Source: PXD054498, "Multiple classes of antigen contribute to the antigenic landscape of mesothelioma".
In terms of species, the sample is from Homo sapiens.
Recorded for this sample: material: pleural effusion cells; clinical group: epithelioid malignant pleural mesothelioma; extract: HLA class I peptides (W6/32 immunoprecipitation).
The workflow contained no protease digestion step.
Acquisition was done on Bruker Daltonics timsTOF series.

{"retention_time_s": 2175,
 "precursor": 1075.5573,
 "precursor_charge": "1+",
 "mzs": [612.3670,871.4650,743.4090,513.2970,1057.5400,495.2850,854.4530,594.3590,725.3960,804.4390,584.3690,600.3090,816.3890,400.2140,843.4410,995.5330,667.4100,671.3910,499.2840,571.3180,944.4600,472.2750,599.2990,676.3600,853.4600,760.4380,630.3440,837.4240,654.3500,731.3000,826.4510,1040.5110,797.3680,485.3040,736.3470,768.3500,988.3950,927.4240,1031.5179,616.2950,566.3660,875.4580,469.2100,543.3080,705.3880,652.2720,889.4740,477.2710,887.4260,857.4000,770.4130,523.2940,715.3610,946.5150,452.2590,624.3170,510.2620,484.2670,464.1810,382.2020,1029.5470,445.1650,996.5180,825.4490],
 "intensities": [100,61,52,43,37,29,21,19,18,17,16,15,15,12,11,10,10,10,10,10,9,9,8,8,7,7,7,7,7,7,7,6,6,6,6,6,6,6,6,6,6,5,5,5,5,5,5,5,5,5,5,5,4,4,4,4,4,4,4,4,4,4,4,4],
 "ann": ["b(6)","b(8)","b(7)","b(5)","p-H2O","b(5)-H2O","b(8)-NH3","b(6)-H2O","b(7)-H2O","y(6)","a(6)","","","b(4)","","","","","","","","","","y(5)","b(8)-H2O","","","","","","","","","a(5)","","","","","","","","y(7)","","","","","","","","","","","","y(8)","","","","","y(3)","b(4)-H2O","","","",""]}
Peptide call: EAAKLVMQW - 0.99
Formula: C49H78N12O13S; Theoretical neutral mass: 1074.5532 Da; Mass error: -3.0 ppm; Explained intensity: 61%; Bonds covered: 8 of 8; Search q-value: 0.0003; Protein match: Protein zyg-11 homolog B (ZYG11B, Q9C0D3)